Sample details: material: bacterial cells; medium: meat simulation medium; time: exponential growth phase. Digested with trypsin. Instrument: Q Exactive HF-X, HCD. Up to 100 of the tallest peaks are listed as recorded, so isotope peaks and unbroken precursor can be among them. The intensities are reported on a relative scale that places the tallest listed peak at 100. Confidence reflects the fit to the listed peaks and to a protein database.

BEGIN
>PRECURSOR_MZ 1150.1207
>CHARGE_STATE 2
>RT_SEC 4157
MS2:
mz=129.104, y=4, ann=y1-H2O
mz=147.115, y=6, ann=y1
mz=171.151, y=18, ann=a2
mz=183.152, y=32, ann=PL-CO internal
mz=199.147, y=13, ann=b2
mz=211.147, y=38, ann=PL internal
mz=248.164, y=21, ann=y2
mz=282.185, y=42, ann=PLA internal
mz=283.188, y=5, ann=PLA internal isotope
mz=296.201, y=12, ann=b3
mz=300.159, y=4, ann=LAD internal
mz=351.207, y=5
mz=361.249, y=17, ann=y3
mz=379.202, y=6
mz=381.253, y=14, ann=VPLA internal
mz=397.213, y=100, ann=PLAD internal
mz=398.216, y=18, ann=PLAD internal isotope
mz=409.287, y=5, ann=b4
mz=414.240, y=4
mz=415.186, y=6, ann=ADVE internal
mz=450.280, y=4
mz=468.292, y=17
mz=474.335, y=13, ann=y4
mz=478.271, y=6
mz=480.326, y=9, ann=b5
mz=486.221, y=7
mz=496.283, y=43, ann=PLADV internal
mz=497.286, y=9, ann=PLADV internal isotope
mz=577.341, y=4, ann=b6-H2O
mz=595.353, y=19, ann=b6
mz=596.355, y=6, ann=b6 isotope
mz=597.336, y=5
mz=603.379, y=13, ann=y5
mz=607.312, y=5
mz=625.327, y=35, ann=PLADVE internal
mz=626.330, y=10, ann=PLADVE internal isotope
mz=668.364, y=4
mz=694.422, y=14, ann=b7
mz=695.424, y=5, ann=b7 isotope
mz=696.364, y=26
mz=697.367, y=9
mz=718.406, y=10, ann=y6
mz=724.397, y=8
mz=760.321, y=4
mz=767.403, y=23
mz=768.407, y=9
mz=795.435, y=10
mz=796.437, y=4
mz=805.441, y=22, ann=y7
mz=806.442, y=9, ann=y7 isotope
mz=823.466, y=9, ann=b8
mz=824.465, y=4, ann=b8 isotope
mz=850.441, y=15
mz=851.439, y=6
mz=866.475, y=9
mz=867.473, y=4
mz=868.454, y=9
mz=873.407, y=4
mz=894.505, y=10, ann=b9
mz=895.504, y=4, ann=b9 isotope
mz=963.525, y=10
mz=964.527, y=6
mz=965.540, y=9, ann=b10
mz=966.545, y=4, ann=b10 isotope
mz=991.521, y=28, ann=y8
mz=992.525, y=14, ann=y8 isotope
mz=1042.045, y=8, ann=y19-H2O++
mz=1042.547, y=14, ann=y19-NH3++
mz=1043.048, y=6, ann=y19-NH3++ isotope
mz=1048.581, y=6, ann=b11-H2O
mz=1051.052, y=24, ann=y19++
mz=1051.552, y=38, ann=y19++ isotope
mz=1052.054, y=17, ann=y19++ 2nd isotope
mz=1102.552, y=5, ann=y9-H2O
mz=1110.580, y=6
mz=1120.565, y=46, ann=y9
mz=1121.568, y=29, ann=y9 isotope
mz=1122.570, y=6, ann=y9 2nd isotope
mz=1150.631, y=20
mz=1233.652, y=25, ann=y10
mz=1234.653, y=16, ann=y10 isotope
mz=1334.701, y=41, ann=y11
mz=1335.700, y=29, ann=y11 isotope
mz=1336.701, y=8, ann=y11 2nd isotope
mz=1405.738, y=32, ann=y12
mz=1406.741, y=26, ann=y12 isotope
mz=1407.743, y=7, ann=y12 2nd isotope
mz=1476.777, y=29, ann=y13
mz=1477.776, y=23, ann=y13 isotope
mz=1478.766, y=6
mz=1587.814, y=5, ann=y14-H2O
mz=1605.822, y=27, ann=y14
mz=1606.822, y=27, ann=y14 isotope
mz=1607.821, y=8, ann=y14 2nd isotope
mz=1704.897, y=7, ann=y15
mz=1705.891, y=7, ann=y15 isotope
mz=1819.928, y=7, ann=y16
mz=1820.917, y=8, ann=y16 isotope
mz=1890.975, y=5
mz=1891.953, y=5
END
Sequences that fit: {"VVPLADVEAATIEWSDELLTK": 0.99}
Mods: none
Molecular formula: C104H167N23O35
Mass error: +11.9 ppm
Share of listed intensity explained: 82%
Backbone bonds with an ion: 19 of 20
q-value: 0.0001
Protein match: 1,4-dihydroxy-2-naphthoyl-CoA synthase (menB, A0A9Q3XV62)
Residues: 196-216